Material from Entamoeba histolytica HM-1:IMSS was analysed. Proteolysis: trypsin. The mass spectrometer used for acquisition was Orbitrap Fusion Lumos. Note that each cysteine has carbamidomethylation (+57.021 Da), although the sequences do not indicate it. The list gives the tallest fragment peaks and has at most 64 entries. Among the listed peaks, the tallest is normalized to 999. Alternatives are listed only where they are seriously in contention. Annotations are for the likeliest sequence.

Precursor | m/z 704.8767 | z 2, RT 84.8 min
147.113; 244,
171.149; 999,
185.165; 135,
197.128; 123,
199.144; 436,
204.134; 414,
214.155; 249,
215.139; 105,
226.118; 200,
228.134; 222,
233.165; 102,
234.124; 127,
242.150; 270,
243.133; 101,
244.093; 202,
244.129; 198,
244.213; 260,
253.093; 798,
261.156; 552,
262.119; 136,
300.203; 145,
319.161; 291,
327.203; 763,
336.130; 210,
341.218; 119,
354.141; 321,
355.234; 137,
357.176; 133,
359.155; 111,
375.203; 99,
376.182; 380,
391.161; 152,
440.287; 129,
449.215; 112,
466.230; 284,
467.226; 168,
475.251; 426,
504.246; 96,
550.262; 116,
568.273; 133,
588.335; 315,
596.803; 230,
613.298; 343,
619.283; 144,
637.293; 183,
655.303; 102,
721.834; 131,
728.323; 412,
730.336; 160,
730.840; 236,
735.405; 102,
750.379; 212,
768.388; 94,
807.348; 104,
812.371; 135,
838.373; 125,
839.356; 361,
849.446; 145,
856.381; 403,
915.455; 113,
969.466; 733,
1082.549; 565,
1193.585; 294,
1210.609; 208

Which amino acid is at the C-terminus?
Lysine, i.e. K.

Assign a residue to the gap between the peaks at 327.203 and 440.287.
Observed difference: 113.084. Matching residue: leucine or isoleucine (L/I). Residue mass: 113.084.

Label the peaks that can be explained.
171.149,a2
327.203,b3
969.466,y8
1082.549,y9
199.144,b2
204.134,y2
728.323,y6
856.381,y7
839.356,y7-17
613.298,y5
1193.585,y10-17
319.161,y3
466.230,y4
242.150,int. QL
214.155,int. QL-28
147.113,y1
596.803,y10-18^2+
228.134,int. VQ
1210.609,y10
244.093,int. QD
391.161,int. QDF
355.234,int. QLL
357.176,int. LQD
440.287,b4
838.373,y7-18
341.218,int. VQL
504.246,int. LQDF

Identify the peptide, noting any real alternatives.
VVQLLQDFFN(deam)GK (prob. 99%)